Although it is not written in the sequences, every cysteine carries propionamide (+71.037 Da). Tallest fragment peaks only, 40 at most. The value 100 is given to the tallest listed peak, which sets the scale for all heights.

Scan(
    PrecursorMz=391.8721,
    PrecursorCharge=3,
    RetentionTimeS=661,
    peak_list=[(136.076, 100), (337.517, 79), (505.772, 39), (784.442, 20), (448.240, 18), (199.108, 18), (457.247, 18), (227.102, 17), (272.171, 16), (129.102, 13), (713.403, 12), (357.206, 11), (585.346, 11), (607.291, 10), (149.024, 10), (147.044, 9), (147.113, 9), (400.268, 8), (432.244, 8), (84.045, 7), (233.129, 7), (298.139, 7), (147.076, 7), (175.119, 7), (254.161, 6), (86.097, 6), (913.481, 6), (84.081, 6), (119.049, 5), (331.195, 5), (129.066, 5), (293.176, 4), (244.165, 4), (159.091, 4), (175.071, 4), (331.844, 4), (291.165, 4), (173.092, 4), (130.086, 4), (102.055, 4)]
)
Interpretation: YPEAGAGQKPR
Posterior probability: 99%
Modified residues: none | Formula: C51H80N16O16 | Monoisotopic mass: 1172.5938 Da | Error: +0.6 ppm | Share of listed intensity explained: 80% | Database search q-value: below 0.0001 | Source protein: Glutamyl aminopeptidase (ENPEP, Q32LQ0) | Position in protein: 916-926 | Taxon: Bos taurus | Observed mass: 1172.594 Da
Assignments: imm. E-H2O (84.045); imm. K-NH3 (84.081); imm. E (102.055); internal-AG (129.066); imm. Y (136.076); y1+ (175.119); internal-PE-CO (199.108); internal-PE (227.102); a2+ (233.129); y2-H2O+ (254.161); y2+ (272.171); y5++ (293.176); internal-PEA (298.139); y10+++ (337.517); y7++ (357.206); y3+ (400.268); y9-H2O++ (448.240); y9++ (457.247); y10++ (505.772); y5+ (585.346); y7+ (713.403); y8+ (784.442); y9+ (913.481)

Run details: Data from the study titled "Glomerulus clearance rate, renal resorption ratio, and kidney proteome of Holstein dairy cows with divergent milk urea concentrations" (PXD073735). Sampled organism(s): Bos taurus. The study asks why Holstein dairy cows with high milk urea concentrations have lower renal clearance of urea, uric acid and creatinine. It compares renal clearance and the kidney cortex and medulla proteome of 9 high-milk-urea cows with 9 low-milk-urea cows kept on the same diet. Recorded for this sample: strain: German Holstein; material: kidney cortex and medulla; medium: total mixed ration, 15% crude protein. The protease used was trypsin. Acquisition instrument: Q Exactive HF.